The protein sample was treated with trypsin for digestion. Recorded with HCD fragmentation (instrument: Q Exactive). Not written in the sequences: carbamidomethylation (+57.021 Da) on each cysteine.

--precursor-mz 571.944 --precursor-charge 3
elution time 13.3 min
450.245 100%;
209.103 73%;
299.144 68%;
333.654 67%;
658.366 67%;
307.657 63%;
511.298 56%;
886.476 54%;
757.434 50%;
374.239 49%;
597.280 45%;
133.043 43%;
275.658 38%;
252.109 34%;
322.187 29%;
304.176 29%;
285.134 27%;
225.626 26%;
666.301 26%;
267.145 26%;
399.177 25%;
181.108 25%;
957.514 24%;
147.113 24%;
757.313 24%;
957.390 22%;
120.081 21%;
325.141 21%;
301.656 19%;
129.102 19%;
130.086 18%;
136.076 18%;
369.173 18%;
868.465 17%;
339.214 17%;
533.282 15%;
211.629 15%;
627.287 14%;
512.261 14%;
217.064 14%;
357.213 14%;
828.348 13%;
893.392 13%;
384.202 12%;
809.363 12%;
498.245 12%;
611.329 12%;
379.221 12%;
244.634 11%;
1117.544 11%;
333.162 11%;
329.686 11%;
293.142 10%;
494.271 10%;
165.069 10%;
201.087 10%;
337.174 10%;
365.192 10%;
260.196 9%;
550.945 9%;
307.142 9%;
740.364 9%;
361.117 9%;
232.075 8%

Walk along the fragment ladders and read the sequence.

The precursor is at m/z 571.944, its charge is 3+, and its neutral mass is 1712.810 Da.

In the y series, reading runs from the C-terminus and begins at water plus a proton (19.018):
y1 147.113: +128.095 = K
y2 260.196: +113.083 = L/I
y3 374.239: +114.043 = N
y4 511.298: +137.059 = H
y5 658.366: +147.068 = F
y6 757.434: +99.068 = V
y7 886.476: +129.042 = E
y8 957.514: +71.038 = A
y9 1117.544: +160.030 = C(+57.02)
From the last y ion to the intact peptide (MH+): 596.27 = a gap, not read here

b series | from N-terminus | start H+ (1.007):
b2 209.103: +208.096 = maybe A + H; order not shown
b3 322.187: +113.084 = L/I
b4 450.245: +128.058 = Q
b5 597.280: +147.035 = M(+15.99)
b6 757.313: +160.033 = C(+57.02)
b7 828.348: +71.035 = A
b8 957.390: +129.042 = E

Sequence with mass gaps: <gap 208.096>LQM[Oxidation]CAEVFHNLK. Read L as L or I.

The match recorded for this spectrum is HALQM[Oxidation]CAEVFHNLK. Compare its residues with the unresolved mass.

208.096: HA, 208.096 by calculation
Whole peptide: calculated 1712.813 Da, measured 1712.810.

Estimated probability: 99%
Matched peaks: imm. F = 120.081; y1-H2O = 129.102; y1-NH3 = 130.086; imm. C(cam) = 133.043; y1 = 147.113; a2 = 181.108; AE internal = 201.087; b2 = 209.103; b4²⁺ = 225.626; CA internal = 232.075; HN internal = 252.109; y2 = 260.196; FH internal = 285.134; b5²⁺ = 299.144; b3-H2O = 304.176; b3 = 322.187; y5²⁺ = 329.686; y3-NH3 = 357.213; CAE internal = 361.117; HNL internal = 365.192; y3 = 374.239; y6²⁺ = 379.221; VFH internal = 384.202; FHN internal = 399.177; b4 = 450.245; y4-NH3 = 494.271; VFHN internal = 498.245; y4 = 511.298; FHNL internal = 512.261; b5-CH4SO = 533.282; b5 = 597.280; y5 = 658.366; b6 = 757.313; y6 = 757.434; b7 = 828.348; y7-H2O = 868.465; y7 = 886.476; b8-CH4SO = 893.392; b8 = 957.390; y8 = 957.514; y9 = 1117.544